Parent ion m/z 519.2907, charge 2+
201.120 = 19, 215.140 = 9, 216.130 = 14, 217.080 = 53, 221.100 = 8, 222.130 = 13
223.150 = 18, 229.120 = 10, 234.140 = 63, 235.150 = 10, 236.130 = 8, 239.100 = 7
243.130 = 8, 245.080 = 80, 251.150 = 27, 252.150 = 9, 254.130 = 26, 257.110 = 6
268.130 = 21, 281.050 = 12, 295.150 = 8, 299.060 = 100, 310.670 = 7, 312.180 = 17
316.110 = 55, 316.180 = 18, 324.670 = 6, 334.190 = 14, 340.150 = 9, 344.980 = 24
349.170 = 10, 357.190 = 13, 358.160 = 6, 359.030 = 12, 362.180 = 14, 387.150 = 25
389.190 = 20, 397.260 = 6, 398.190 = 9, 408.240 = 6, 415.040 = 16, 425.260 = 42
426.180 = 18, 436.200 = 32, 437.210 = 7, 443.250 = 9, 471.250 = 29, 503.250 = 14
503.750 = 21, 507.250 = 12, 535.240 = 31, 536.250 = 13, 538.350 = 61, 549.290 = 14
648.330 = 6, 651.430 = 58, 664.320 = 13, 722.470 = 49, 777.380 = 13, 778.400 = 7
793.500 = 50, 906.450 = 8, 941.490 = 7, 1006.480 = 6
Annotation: 217.080: a2, 245.080: b2, 295.150: y2-NH3, 312.180: y2, 316.110: b3, 387.150: b4, 397.260: y7++, 408.240: y3-NH3, 425.260: y3, 538.350: y4, 651.430: y5, 722.470: y6, 793.500: y7
Peptide call: DEAALILHR, 0.99
Mods: none | Error: +0.3 ppm | Explained intensity: 38% | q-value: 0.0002 | Protein: Alpha-mannosidase 2 (Man2a1, P28494) | Neutral mass: 1036.567 Da | Termini: one end was not made by the enzyme | Residues the ladder does not order: D1-E2, H8-R9

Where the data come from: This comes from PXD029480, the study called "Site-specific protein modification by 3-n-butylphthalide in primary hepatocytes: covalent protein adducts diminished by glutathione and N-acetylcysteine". The biological source of the sample is Rattus norvegicus. Protease used: trypsin. These spectra were measured on Q Exactive HF-X.